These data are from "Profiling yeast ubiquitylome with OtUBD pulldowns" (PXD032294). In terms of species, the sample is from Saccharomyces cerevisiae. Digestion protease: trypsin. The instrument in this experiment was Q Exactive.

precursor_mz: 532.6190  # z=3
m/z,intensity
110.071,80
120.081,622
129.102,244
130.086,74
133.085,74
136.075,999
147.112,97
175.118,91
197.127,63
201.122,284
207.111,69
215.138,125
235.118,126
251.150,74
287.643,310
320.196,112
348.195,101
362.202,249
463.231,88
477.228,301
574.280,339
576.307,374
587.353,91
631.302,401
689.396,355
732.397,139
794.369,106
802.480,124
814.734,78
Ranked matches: {"DLPHLLLYGPN[+0.9840]GTGK": "98%"}
PTMs: deamidation on N11 | Molecular formula: C73H114N18O22 | Theoretical neutral mass: 1594.8355 Da | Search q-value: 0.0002 | From protein: Replication factor C subunit 5 (RFC5, P38251) | Protein positions: 35-49 | Species: Saccharomyces cerevisiae
Ion assignments: imm(H) 110.071 | y1-H2O 129.102 | y1-NH3 130.086 | imm(Y) 136.075 | y1 147.112 | a2 201.122 | int. PH 235.118 | int. HL 251.150 | y6++ 287.643 | y4 362.202 | b4 463.231 | y5 477.228 | y6 574.280 | b5 576.307 | y7 631.302 | b6 689.396 | y14-NH3++ 732.397 | y8 794.369 | b7 802.480